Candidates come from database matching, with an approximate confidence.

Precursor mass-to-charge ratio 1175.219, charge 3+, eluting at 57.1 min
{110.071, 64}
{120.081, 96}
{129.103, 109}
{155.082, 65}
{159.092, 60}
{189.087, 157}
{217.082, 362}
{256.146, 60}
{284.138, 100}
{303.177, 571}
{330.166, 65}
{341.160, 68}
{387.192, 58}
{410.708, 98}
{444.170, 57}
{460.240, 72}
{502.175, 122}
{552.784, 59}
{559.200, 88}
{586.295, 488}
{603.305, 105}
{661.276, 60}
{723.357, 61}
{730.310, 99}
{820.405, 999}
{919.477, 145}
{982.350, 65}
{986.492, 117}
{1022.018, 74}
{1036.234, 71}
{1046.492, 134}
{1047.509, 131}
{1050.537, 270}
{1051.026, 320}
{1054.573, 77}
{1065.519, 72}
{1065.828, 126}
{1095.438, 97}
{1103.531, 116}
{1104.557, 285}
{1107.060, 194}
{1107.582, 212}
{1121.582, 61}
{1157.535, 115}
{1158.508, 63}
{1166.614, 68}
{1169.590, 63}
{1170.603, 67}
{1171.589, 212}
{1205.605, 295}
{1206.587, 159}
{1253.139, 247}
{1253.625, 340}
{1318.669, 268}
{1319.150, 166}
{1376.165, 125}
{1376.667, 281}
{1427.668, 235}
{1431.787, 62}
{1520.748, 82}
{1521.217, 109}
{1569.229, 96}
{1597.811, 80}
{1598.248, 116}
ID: SEIGPWCDMYELGATFYELLTGQVPHPADQR
Reliability: very strong, 99%
Other possibilities: none
Modifications: none
Chemical formula: C158H231N39O49S2
Monoisotopic mass: 3522.6224 Da
Explained intensity: 67%
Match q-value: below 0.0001
Protein match: Serine/threonine protein kinase (Amuc_1994, B2UP34)
Organism: Akkermansia muciniphila
Measured neutral mass: 3522.635 Da
Order not shown by the fragments: S1-E2, P5-W6, D8-M9, T15-E18, G22-Q23, P27-D29, Q30-R31
Matched peaks:
- Imm-H, 110.07
- Imm-F, 120.08
- GP internal, 155.08
- Imm-W, 159.09
- a2, 189.09
- b2, 217.08
- PW-CO internal, 256.15
- PW internal, 284.14
- y2, 303.18
- b3, 330.17
- GPW internal, 341.16
- b4, 387.19
- y7++, 410.71
- GPWC internal, 444.17
- y8++, 460.24
- PWCD internal, 502.18
- y10++, 552.78
- y5, 586.30
- y11++, 603.31
- y6, 723.36
- y7, 820.41
- y8, 919.48
- y17++, 986.49
- y18++, 1022.02
- y19++, 1050.54
- y10, 1104.56
- y20++, 1107.06
- y21++, 1171.59
- y11, 1205.61
- y22++, 1253.14
- y12, 1318.67
- y24++, 1376.17
- y24++ 13C, 1376.67
- y25++, 1427.67
- y13, 1431.79
- y27++, 1569.23

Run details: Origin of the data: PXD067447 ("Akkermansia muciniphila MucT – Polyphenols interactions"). The sample material stems from Akkermansia muciniphila ATCC BAA-835. Experimental condition: strain: MucT (ATCC BAA-835); material: cells; medium: basal medium; treatment: vehicle control; time: 12 h. The protein sample was treated with trypsin for digestion. The mass spectrometer used was Orbitrap Exploris 480, with HCD as the fragmentation method.